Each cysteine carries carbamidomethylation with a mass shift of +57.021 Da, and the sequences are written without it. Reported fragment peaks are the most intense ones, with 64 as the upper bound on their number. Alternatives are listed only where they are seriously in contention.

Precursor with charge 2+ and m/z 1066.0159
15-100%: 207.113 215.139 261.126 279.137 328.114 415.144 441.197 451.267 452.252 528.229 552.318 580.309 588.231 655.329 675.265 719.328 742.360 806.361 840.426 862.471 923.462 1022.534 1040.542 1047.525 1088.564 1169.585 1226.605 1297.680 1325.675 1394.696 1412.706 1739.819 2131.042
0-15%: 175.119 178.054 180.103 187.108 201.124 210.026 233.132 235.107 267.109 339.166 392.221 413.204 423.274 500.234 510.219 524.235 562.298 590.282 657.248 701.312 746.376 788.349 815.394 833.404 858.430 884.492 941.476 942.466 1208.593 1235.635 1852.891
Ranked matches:
1. LSLHEPYTVEGVSPDDLM(ox)L - almost certain
Modified residues: oxidation on M18
Formula: C94H147N21O33S
Calculated monoisotopic mass: 2130.0191 Da
Share of listed intensity explained: 72%
Backbone bonds with an ion: 12 of 18
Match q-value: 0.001
Specificity: one end was not made by the enzyme
Residues whose order the peaks leave open: L1-S2, L3-H4, P6-Y7, P14-D16, M18-L19
Identified fragments:
187.11: VS internal
201.12: b2
215.14: y2-CH4SO
261.13: y2-H2O
267.11: HE internal
279.14: y2
328.11: PDD internal
392.22: y3
415.14: SPDD internal
423.27: a4
441.20: PDDL internal
451.27: b4
552.32: a5
562.30: b5-H2O
580.31: b5
588.23: PDDLM(ox) internal
590.28: PYTVE internal
655.33: y6-CH4SO
701.31: y6-H2O
719.33: y6
742.36: y7-CH4SO
746.38: b14-H2O++
788.35: y7-H2O
806.36: y7
840.43: b7
923.46: b8-H2O
941.48: b8
1022.53: b9-H2O
1040.54: b9
1169.59: b10
1208.59: b11-H2O
1226.61: b11
1297.68: a12
1325.68: b12
1394.70: b13-H2O
1412.71: b13
1739.82: b16
1852.89: b17

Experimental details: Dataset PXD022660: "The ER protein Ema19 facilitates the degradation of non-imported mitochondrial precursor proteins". Organisms in this study: Chlamydomonas reinhardtii and Saccharomyces cerevisiae. Sample conditions: material: cell lysate; medium: full medium with 2% glucose; extract: GFP-Trap co-immunoprecipitation, on-bead tryptic digest. The protease used was trypsin. The instrument was Q Exactive HF. The software merged each recognised isotope cluster into one peak at charge 1.